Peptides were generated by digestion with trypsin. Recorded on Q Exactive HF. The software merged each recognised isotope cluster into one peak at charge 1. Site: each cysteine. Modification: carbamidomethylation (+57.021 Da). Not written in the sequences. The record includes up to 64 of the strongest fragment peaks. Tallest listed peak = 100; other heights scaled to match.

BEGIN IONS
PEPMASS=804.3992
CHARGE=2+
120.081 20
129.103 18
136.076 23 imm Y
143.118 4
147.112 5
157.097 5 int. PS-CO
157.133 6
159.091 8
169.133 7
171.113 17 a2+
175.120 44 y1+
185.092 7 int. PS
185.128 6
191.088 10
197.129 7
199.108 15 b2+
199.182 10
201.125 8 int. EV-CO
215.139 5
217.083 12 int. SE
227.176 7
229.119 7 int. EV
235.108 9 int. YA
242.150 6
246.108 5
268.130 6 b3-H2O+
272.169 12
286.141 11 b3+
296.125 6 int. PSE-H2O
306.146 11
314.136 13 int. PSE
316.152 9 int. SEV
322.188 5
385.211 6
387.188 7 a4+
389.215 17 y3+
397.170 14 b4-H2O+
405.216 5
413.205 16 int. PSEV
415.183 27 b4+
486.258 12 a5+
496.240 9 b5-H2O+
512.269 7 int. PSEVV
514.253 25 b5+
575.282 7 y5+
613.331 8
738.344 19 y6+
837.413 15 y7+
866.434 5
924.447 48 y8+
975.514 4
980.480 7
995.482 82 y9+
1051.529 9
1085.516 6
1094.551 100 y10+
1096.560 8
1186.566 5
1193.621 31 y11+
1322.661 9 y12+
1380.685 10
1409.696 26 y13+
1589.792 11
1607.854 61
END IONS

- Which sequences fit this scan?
  TPSEVVASVYADVDR (prob. 0.99)

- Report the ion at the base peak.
  The annotation at m/z 1094.551 is y10+, which stands for the last 10 residues (VASVYADVDR), charge 1+.

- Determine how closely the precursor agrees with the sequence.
  The m/z should be 804.3992 in theory, so the error is 0.0 ppm.

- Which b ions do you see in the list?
  b2, b3, b4 and b5.

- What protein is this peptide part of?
  Hydroxyacylglutathione hydrolase (SRIMR7_17815, A0ABY3Z1S5), residues 239 to 253.